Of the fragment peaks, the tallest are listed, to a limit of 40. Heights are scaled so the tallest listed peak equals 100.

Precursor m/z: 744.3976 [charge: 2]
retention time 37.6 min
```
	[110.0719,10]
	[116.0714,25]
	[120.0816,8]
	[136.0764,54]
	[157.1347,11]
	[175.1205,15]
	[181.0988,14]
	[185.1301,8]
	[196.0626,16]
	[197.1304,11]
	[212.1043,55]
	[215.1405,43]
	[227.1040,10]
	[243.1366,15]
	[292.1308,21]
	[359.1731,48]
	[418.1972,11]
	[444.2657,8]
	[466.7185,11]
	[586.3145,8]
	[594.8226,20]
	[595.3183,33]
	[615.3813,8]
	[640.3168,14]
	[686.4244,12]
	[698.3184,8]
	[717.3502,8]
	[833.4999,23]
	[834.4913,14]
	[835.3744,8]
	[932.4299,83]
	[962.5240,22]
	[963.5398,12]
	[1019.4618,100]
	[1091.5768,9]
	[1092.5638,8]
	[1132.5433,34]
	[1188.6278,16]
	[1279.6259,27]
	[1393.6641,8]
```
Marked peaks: 833.4999 = y7, 962.5240 = y8, 594.8226 = y10++, 1188.6278 = y10, 175.1205 = y1, 686.4244 = y6, 157.1347 = a2, 1091.5768 = y9, 120.0816 = Imm-F, 185.1301 = b2, 586.3145 = y10-NH3++, 615.3813 = y5
Candidate: LADPEEFADIIVR, 0.99
Molecular formula: C67H106N16O22; Intensity explained: 18%; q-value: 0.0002; Source protein: Hydrophobe/amphiphile efflux-1 family RND transporter (C3Y92_18235, A0A4P6I4X7); Measured neutral mass: 1486.781 Da; Stretches of unproven order: L1-A2, D9-V12

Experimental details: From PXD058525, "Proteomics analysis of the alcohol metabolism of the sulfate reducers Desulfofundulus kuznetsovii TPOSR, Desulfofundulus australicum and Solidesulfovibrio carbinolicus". Experimental condition: material: cells; genotype: wild type; treatment: electron donor: ethanol; dose: 20 mM; medium: sulfate basal medium with cobalt and vitamin B12; time: mid-exponential phase. The proteins had been digested by trypsin. MS instrument: Orbitrap Exploris 480 | fragmentation: HCD.